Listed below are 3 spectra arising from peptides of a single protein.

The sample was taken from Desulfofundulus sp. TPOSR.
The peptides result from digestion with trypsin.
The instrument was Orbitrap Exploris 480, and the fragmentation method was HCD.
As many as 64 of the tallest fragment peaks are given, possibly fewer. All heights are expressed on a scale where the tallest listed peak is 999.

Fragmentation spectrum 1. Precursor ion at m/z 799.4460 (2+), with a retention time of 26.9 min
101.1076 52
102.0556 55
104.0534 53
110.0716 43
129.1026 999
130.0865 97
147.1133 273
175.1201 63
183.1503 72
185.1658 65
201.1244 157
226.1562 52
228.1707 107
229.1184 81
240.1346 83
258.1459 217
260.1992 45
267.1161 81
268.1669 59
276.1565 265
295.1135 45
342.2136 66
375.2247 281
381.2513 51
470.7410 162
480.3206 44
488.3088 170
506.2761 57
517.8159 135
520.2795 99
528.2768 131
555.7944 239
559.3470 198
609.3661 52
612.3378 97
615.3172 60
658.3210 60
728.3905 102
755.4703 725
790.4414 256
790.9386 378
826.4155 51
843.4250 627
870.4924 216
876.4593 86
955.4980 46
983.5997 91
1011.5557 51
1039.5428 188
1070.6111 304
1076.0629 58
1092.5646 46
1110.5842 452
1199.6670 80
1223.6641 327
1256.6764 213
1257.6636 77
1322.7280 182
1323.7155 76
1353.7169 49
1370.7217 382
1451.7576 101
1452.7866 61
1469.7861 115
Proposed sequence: KVNGESLDPVALVEK (confidence 0.99)
Assigned peaks: y1 +K = 147.1133, y2 +E = 276.1565, y3 +V = 375.2247, y4 +L = 488.3088, y5 +A = 559.3470, y7 +PV = 755.4703, y8 +D = 870.4924, y10 +SL = 1070.6111, y11 +E = 1199.6670, y12 +G = 1256.6764, y13 +N = 1370.7217, y14 +V = 1469.7861, b2 +KV = 228.1707, b3 +N = 342.2136, b5 +GE = 528.2768, b6 +S = 615.3172, b7 +L = 728.3905, b8 +D = 843.4250, b9²⁺ +P = 470.7410, b10 +V = 1039.5428, b10²⁺ = 520.2795, b11 +A = 1110.5842, b11²⁺ = 555.7944, b12 +L = 1223.6641, b12²⁺ = 612.3378, b13 +V = 1322.7280, y1-H2O = 129.1026, y1-NH3 = 130.0865, y2-H2O = 258.1459, b11-H2O = 1092.5646, a1 = 101.1076, a10 = 1011.5557, parent-H2O²⁺ = 790.4414, parent-NH3²⁺ = 790.9386, int(SL) = 201.1244, int(LD) = 229.1184, int(PVA) = 268.1669, int(PVAL) = 381.2513, int(PVALV) = 480.3206, int(PVALVE) = 609.3661, imm(E) = 102.0556

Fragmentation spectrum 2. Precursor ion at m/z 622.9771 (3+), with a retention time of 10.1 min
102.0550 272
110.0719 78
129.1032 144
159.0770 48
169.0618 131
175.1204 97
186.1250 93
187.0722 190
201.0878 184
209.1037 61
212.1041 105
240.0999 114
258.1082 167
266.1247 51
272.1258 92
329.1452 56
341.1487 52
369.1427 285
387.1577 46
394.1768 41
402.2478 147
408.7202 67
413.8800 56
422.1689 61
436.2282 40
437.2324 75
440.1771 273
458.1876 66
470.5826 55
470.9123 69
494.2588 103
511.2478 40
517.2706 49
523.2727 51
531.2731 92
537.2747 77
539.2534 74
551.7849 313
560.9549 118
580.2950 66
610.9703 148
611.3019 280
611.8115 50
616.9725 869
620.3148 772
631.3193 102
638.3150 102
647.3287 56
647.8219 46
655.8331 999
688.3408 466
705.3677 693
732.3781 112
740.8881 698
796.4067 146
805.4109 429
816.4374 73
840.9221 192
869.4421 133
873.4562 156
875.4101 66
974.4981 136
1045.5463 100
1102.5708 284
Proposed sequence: EGAEAVAHGATGKGNDQVR (confidence 0.99)
Assigned peaks: y1 +R = 175.1204, y3 +QV = 402.2478, y4 +D = 517.2706, y5 +N = 631.3193, y6 +G = 688.3408, y7 +K = 816.4374, y7²⁺ = 408.7202, y8 +G = 873.4562, y8²⁺ = 437.2324, y9 +T = 974.4981, y10 +A = 1045.5463, y10²⁺ = 523.2727, y11 +G = 1102.5708, y11²⁺ = 551.7849, y12²⁺ +H = 620.3148, y13²⁺ +A = 655.8331, y14²⁺ +V = 705.3677, y15²⁺ +A = 740.8881, y16²⁺ +E = 805.4109, y16³⁺ = 537.2747, y17²⁺ +A = 840.9221, y17³⁺ = 560.9549, y18²⁺ +G = 869.4421, b2 +EG = 187.0722, b3 +A = 258.1082, b4 +E = 387.1577, b5 +A = 458.1876, y12-H2O²⁺ = 611.3019, y12-NH3²⁺ = 611.8115, y13-NH3²⁺ = 647.3287, y15-NH3²⁺ = 732.3781, y16-H2O²⁺ = 796.4067, b2-H2O = 169.0618, b3-H2O = 240.0999, b4-H2O = 369.1427, b5-H2O = 440.1771, b6-H2O = 539.2534, b10-H2O = 875.4101, a1 = 102.0550, a2 = 159.0770, parent-H2O³⁺ = 616.9725, int(GK) = 186.1250, int(AE) = 201.0878, int(AH) = 209.1037, int(AHG) = 266.1247, int(AEA) = 272.1258, int(GAEA) = 329.1452, imm(H) = 110.0719

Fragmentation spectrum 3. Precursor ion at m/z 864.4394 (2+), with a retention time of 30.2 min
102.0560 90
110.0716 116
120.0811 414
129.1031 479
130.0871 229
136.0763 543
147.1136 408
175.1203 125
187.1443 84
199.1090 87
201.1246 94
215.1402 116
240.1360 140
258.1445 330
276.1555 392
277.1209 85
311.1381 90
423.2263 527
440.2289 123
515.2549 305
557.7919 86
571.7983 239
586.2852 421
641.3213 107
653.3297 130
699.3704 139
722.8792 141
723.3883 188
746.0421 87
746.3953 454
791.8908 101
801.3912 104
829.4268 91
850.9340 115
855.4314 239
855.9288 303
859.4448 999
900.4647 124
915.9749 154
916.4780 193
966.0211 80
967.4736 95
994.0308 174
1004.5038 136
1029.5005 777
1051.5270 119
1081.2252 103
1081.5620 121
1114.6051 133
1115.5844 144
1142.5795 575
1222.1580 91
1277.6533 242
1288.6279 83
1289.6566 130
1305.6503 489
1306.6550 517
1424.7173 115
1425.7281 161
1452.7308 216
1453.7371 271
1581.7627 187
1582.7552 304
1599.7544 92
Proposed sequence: APDRPTYVEIYFEK (confidence 0.99)
Assigned peaks: y1 +K = 147.1136, y2 +E = 276.1555, y3 +F = 423.2263, y4 +Y = 586.2852, y5 +I = 699.3704, y11²⁺ = 722.8792, b4 = 440.2289, b7 +PTY = 801.3912, b8 +V = 900.4647, b9 +E = 1029.5005, b9²⁺ = 515.2549, b10 +I = 1142.5795, b10²⁺ = 571.7983, b11 +Y = 1305.6503, b11²⁺ = 653.3297, b12 +F = 1452.7308, b13 +E = 1581.7627, y1-H2O = 129.1031, y1-NH3 = 130.0871, y2-H2O = 258.1445, a11 = 1277.6533, a12 = 1424.7173, parent-H2O²⁺ = 855.4314, parent-NH3²⁺ = 855.9288, int(PT) = 199.1090, int(FE) = 277.1209, int(YF) = 311.1381, imm(E) = 102.0560, imm(F) = 120.0811, imm(Y) = 136.0763, b11+i = 1306.6550, a12+i = 1425.7281, b12+i = 1453.7371, b13+i = 1582.7552

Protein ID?
Argininosuccinate synthase (argG, A0A1M6J1U4, Desulfofundulus thermosubterraneus).

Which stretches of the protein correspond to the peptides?
EGAEAVAHGATGKGNDQVR (107-125), APDRPTYVEIYFEK (210-223), KVNGESLDPVALVEK (228-242).

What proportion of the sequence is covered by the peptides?
covered=48; length=403 residues; coverage=12%